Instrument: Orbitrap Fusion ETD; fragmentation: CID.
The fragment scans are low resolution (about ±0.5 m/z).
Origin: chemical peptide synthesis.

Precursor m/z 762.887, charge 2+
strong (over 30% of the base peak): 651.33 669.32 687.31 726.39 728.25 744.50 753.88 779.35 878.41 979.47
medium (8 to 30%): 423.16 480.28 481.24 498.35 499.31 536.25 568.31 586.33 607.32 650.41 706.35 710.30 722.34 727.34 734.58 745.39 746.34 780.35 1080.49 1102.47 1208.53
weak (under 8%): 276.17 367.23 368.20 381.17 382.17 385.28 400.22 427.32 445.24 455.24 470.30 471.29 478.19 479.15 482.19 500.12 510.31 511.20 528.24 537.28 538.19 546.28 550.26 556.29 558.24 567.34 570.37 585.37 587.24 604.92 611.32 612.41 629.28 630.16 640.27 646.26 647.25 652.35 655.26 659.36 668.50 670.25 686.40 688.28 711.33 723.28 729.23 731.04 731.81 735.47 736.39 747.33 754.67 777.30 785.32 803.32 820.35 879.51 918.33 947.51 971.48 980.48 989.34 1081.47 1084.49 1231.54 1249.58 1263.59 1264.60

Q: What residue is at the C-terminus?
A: R, arginine.

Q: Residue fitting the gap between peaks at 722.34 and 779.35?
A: That is a gap of 57.01, so it matches glycine (G) (residue mass 57.02).

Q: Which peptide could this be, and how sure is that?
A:
1) SGATQTTVGDALFTR, 99%

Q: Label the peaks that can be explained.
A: 276.17 -> y2 | 423.16 -> y3 | 536.25 -> y4 | 607.32 -> y5 | 722.34 -> y6 | 779.35 -> y7 | 878.41 -> y8 | 979.47 -> y9 | 1080.49 -> y10 | 1208.53 -> y11 | 445.24 -> b5 | 546.28 -> b6 | 647.25 -> b7 | 746.34 -> b8 | 803.32 -> b9 | 918.33 -> b10 | 989.34 -> b11 | 1102.47 -> b12 | 1249.58 -> b13 | 481.24 -> y9-H2O^2 | 710.30 -> y14-H2O^2 | 528.24 -> b6-H2O | 629.28 -> b7-H2O | 728.25 -> b8-H2O | 785.32 -> b9-H2O | 971.48 -> b11-H2O | 1084.49 -> b12-H2O | 1231.54 -> b13-H2O | 753.88 -> parent-H2O^2 | 537.28 -> y4 M+1 | 723.28 -> y6 M+1 | 747.33 -> b8 M+1 | 780.35 -> y7 M+1 | 879.51 -> y8 M+1 | 980.48 -> y9 M+1 | 1081.47 -> y10 M+1

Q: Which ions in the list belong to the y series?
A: y2, y3, y4, y5, y6, y7, y8, y9, y10 and y11.